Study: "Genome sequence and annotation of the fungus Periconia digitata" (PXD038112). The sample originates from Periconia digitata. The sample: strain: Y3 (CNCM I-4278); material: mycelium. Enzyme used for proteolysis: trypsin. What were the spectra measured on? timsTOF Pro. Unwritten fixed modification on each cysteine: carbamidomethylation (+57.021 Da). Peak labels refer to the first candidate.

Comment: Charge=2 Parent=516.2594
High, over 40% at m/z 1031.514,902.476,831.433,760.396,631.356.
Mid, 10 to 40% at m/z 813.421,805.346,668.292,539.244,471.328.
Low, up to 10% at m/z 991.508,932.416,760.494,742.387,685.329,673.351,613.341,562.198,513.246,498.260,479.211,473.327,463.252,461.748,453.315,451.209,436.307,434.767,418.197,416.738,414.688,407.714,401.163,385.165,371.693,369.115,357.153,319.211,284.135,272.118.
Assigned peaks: y4+ 471.328, y5+ +C 631.356, y6+ +E 760.396, y7+ +A 831.433, y8+ +A 902.476, b3+ +(ac)-SAA 272.118, b4+ +E 401.163, y4-H2O+ 453.315, y6-H2O+ 742.387, y6-H2O++ 371.693, y7-H2O+ 813.421, p+ 1031.514
Ranked matches:
1) (ac)-SAAECPVKK: 99%
Modified residues: acetylation on the N-terminus | Precursor error: -7.2 ppm | Bonds covered: 5 of 8 | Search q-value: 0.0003 | Source protein: Catalase-peroxidase (katG, A0A9W4U6S2) | Species: Periconia digitata | Neutral mass: 1030.504 Da | Order not fixed by the main ion series: P6-K9